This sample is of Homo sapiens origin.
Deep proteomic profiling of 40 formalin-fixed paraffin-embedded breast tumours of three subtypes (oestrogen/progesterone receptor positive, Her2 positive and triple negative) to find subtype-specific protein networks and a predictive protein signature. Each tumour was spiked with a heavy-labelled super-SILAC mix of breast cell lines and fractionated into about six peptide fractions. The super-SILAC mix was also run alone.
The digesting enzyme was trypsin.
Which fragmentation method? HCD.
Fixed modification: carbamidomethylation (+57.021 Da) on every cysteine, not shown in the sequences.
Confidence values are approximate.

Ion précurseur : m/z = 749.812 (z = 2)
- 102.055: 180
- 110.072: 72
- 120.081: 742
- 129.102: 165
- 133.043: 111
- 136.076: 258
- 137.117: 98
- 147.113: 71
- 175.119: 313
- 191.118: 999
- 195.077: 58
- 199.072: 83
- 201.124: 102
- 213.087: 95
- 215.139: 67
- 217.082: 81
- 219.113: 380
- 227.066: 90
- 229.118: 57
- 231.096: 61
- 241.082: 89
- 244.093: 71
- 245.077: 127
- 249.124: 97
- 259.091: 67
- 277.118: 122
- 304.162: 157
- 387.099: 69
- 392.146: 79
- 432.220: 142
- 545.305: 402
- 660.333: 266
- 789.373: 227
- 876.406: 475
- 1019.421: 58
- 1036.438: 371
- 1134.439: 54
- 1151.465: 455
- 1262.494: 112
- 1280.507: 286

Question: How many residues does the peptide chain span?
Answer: Residue count: 12.

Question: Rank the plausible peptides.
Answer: AFEN[+0.9840]CSEDLQER (confidence 0.99)

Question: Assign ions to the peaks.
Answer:
  175.119 y1
  304.162 y2
  432.220 y3
  545.305 y4
  660.333 y5
  789.373 y6
  876.406 y7
  1036.438 y8
  1151.465 y9
  1280.507 y10
  219.113 b2
  1134.439 y9-NH3
  1262.494 y10-H2O
  191.118 a2
  199.072 SE-H2O internal
  201.124 DL-CO internal
  217.082 SE internal
  227.066 EN[+0.9840]-H2O internal
  229.118 DL internal
  245.077 EN[+0.9840] internal
  249.124 FE-CO internal
  277.118 FE internal
  392.146 FEN[+0.9840] internal
  102.055 Imm-E
  120.081 Imm-F
  133.043 Imm-C(cam)

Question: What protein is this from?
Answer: Carbonyl reductase [NADPH] 3 (CBR3, O75828), residues 146 to 157.

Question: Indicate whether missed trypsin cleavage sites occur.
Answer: It has none.